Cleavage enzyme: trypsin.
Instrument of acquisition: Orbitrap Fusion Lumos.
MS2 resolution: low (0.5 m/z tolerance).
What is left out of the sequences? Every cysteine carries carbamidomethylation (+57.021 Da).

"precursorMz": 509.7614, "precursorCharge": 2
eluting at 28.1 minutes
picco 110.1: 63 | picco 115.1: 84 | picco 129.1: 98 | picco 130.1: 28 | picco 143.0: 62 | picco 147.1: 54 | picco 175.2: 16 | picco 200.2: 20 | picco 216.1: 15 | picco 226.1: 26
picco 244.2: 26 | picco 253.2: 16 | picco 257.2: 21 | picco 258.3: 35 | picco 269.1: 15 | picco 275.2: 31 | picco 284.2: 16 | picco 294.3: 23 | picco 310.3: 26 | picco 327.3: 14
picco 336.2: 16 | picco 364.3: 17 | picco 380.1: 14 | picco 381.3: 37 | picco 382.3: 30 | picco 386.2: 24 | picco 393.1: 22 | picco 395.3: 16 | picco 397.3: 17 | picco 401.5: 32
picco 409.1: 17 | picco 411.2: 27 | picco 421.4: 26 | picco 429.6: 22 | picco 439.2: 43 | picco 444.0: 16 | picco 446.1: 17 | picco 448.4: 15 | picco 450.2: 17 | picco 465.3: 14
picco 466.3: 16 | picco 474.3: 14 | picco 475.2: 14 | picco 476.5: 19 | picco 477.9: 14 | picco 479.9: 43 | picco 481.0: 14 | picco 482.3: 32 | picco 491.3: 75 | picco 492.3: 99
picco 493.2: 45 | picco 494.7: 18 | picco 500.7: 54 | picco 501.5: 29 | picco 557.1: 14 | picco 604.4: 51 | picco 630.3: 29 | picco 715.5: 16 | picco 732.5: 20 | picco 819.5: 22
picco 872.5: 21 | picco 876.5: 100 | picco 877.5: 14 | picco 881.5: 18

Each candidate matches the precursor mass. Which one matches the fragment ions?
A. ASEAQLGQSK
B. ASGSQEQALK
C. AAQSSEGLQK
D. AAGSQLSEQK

D
In terms of matched b and y ions, the counts are 3 for A, 5 for B, 6 for C and 11 for D.

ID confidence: 99%
What each peak is: [(115.1, "a2"), (129.1, "y1-H2O"), (143.0, "b2"), (147.1, "y1"), (200.2, "b3"), (257.2, "y2-H2O"), (269.1, "b4-H2O"), (275.2, "y2"), (386.2, "y3-H2O"), (474.3, "y4-NH3 or y9^2"), (491.3, "y4"), (500.7, "precursor-H2O^2"), (604.4, "y5"), (732.5, "y6"), (819.5, "y7"), (872.5, "b9"), (876.5, "y8"), (877.5, "y8 iso1")]